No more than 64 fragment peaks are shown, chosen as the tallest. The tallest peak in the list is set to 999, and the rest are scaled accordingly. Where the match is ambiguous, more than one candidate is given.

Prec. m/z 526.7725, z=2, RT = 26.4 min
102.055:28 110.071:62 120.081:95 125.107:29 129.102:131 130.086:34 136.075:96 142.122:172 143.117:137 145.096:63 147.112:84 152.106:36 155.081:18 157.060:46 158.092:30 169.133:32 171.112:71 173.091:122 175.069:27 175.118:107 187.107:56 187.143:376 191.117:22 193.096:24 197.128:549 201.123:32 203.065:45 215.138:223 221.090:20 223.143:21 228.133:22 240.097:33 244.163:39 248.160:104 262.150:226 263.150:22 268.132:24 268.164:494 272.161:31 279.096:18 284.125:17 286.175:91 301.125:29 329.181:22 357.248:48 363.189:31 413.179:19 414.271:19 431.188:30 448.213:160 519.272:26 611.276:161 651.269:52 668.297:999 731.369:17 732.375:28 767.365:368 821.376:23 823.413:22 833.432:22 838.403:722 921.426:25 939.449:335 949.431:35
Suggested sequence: ITAVGYGESR (very high)
Molecular formula: C45H73N13O16; Calculated mass: 1051.5298 Da; Error: +0.6 ppm; Matched intensity: 79%; Precursor neutral mass: 1051.530 Da
Annotation: y1 +R = 175.118 | y2 +S = 262.150 | y4 +GE = 448.213 | y5 +Y = 611.276 | y6 +G = 668.297 | y7 +V = 767.365 | y8 +A = 838.403 | y9 +T = 939.449 | b2 +IT = 215.138 | b3 +A = 286.175 | y1-NH3 = 158.092 | y4-NH3 = 431.188 | y6-NH3 = 651.269 | y8-NH3 = 821.376 | b2-H2O = 197.128 | b3-H2O = 268.164 | a2 = 187.143 | internal AV-CO = 143.117 | internal TA-CO = 145.096 | internal TA-H2O = 155.081 | internal AV = 171.112 | internal TA = 173.091 | internal GY-CO = 193.096 | internal GY = 221.090 | internal AVG = 228.133 | internal TAV = 272.161 | internal TAVG = 329.181 | imm. E = 102.055 | imm. Y = 136.075

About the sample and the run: The digesting enzyme was trypsin. The peptides were measured on Q Exactive HF-X.